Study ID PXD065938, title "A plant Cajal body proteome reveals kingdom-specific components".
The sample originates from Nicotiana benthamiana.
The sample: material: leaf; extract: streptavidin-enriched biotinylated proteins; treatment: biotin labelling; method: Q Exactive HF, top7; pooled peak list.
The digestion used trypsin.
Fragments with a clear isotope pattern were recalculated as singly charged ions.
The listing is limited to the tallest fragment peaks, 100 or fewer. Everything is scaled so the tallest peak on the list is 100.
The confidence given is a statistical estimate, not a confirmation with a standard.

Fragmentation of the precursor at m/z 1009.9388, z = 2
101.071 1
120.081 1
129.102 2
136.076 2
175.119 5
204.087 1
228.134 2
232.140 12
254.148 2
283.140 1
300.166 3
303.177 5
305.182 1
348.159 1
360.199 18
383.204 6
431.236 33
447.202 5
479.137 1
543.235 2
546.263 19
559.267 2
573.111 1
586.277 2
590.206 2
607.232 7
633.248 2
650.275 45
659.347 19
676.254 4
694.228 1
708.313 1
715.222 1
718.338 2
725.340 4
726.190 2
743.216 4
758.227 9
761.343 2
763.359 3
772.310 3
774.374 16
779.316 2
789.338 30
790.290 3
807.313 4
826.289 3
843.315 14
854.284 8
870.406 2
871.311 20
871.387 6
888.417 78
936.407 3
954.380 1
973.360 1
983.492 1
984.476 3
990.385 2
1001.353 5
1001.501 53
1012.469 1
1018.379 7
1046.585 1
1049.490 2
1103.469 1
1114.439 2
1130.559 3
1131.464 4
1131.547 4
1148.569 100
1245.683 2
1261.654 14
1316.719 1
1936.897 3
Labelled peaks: 175.119 (y1 +R); 232.140 (y2 +G); 303.177 (y3 +A); 360.199 (y4 +G); 431.236 (y5 +A); 546.263 (y6 +D); 659.347 (y7 +L); 774.374 (y8 +D); 888.417 (y9 +N); 1001.501 (y10 +I); 1148.569 (y11 +F); 1261.654 (y12 +L); 300.166 (b3 +KGN); 447.202 (b4 +M[Oxidation]); 607.232 (b5 +C[Carbamidomethyl]); 758.227 (b6 +C[Trioxidation]); 871.311 (b7 +L); 1018.379 (b8 +F); 1131.464 (b9 +I); 870.406 (y9-H2O); 871.387 (y9-NH3); 983.492 (y10-H2O); 984.476 (y10-NH3); 1130.559 (y11-H2O); 1131.547 (y11-NH3); 283.140 (b3-NH3); 383.204 (b4-CH4SO); 543.235 (b5-CH4SO); 590.206 (b5-NH3); 694.228 (b6-CH4SO); 807.313 (b7-CH4SO); 854.284 (b7-NH3); 954.380 (b8-CH4SO); 1001.353 (b8-NH3); 1114.439 (b9-NH3); 843.315 (a7); 990.385 (a8); 1103.469 (a9); 228.134 (int(IN)); 479.137 (int(GNM[Oxidation]C[Carbamidomethyl])); 573.111 (int(NM[Oxidation]C[Carbamidomethyl]C[Trioxidation])); 120.081 (immonium F)
Suggested sequence: KGNM[Oxidation]C[Carbamidomethyl]C[Trioxidation]LFINDLDAGAGR
Est. probability: 90%
Modified residues: oxidation on M4, carbamidomethylation on C5 and trioxidation on C6 | Calculated mass: 2017.8656 Da | Explained intensity: 78% | Backbone bonds with an ion: 15 of 17 | Precursor neutral mass: 2017.863 Da